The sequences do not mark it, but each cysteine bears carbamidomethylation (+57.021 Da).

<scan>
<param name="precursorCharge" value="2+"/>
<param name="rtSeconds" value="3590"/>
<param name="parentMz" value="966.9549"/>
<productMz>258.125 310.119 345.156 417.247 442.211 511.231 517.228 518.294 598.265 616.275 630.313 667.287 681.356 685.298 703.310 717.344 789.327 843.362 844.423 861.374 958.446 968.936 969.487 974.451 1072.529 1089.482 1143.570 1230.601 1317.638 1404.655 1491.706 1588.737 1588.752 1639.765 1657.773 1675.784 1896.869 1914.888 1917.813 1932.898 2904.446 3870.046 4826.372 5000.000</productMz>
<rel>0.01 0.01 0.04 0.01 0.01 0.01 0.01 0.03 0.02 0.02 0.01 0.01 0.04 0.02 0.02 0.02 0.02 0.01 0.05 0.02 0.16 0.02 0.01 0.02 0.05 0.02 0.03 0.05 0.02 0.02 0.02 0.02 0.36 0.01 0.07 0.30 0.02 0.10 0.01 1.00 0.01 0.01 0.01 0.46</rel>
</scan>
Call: WASPSSSSAIDYYTIER
Certainty: confident, 99%
Also possible: none in contention
Modifications: none
Molecular formula: C86H125N21O30
Precursor error: +2.7 ppm
Matched intensity: 76%
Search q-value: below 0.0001
Measured neutral mass: 1931.895 Da
Order not fixed by the main ion series: W1-A2, I15-R17
Explained peaks: prec (1932.90) | y14 (1588.75) | y15 (1675.78) | prec-17(2+) (958.45) | y15-18 (1657.77) | y10 (1230.60) | y6 (844.42) | y8 (1072.53) | y5 (681.36) | b3 (345.16) | y9 (1143.57) | y4 (518.29) | b10 (974.45) | b6-18 (598.27) | y11 (1317.64) | y13 (1491.71) | b11 (1089.48) | y12 (1404.66) | b9 (861.37) | b7-18 (685.30) | b6 (616.28) | b7 (703.31) | b4 (442.21) | b5-18 (511.23) | int. PSSSSA (517.23) | b9-18 (843.36) | b2 (258.13) | y3 (417.25)

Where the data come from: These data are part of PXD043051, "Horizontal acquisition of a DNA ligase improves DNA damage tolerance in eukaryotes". In terms of species, the sample is from Adineta vaga. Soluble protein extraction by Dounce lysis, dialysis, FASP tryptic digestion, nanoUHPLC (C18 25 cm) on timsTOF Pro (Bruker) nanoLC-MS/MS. The protease here was trypsin. Spectra were acquired on timsTOF Pro.